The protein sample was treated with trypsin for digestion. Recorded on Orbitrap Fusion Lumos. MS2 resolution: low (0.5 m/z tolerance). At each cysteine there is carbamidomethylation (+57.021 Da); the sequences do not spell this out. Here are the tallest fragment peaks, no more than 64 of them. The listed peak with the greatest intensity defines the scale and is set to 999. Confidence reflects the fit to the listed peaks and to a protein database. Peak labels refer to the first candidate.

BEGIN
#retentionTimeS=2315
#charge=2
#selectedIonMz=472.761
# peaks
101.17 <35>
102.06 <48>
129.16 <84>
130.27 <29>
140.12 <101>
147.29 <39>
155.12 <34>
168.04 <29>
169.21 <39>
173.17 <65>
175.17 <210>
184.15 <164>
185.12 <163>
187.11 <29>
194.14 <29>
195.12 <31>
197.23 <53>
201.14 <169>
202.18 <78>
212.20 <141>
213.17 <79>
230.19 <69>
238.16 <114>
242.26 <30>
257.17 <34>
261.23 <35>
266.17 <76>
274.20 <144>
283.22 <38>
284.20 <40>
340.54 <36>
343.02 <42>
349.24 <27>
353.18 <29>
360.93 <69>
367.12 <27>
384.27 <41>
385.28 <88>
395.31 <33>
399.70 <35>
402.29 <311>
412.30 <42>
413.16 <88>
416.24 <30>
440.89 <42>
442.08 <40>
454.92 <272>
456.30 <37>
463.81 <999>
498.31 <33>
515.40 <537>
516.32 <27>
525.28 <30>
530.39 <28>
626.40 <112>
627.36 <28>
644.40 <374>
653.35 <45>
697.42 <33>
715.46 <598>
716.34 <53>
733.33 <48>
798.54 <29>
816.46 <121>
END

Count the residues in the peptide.
It contains 8 residues.

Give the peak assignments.
463.81 p-H2O^2+ | 715.46 y6 | 515.40 y4 | 644.40 y5 | 402.29 y3 | 175.17 y1 | 274.20 y2 | 212.20 b2-H2O | 816.46 y7 | 626.40 y5-H2O | 413.16 b4-NH3 | 385.28 y3-NH3 | 230.19 b2 | 716.34 y6 13C | 653.35 b6-H2O | 412.30 b4-H2O | 384.27 y3-H2O | 284.20 b3-NH3 | 283.22 b3-H2O | 101.17 a1 | 257.17 y2-NH3 | 498.31 y4-NH3 | 697.42 y6-H2O | 525.28 b5-H2O | 798.54 y7-H2O | 516.32 y4 13C

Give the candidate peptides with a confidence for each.
QTAELQVR
Confidence: 99%